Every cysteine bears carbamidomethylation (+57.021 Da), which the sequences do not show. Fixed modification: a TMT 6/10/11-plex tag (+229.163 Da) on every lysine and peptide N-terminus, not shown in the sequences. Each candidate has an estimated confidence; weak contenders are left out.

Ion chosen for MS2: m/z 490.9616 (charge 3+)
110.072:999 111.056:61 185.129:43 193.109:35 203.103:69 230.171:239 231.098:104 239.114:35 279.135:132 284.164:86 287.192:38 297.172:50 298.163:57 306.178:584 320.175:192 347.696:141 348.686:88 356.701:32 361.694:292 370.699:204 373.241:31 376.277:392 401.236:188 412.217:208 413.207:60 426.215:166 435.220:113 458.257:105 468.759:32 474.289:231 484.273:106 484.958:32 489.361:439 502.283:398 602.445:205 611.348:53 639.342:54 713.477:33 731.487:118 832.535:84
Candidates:
1. GNTHTEILK, probability 0.99
Modifications: only the fixed ones; Precursor error: +1.5 ppm; Cleavages seen: 8 of 8; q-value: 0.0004; Protein match: Alpha-1-antiproteinase (SERPINA1, P34955); Position in protein: 92-100; Neutral mass: 1469.863 Da; Residues whose order the peaks leave open: none
Ions assigned:
376.277	y(1)
489.361	y(2)
602.445	y(3)
731.487	y(4)
832.535	y(5)
287.192	b(1)
401.236	b(2)
502.283	b(3)
639.342	b(4)
320.175	b(4)^2+
370.699	b(5)^2+
435.220	b(6)^2+
713.477	y(4)-18
484.273	b(3)-18
361.694	b(5)-18^2+
426.215	b(6)-18^2+
373.241	a(2)
474.289	a(3)
611.348	a(4)
484.958	prec-18^3+
203.103	internal TE-28
231.098	internal TE
239.114	internal TH
110.072	imm(H)
230.171	cleaved tag

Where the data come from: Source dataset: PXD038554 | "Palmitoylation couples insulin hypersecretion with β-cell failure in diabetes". Organism(s): Mus musculus. Sample details: material: pancreatic islets; extract: acyl-RAC palmitoylated protein enrichment. Protease used: trypsin. The experiment used Q Exactive HF as its mass spectrometer.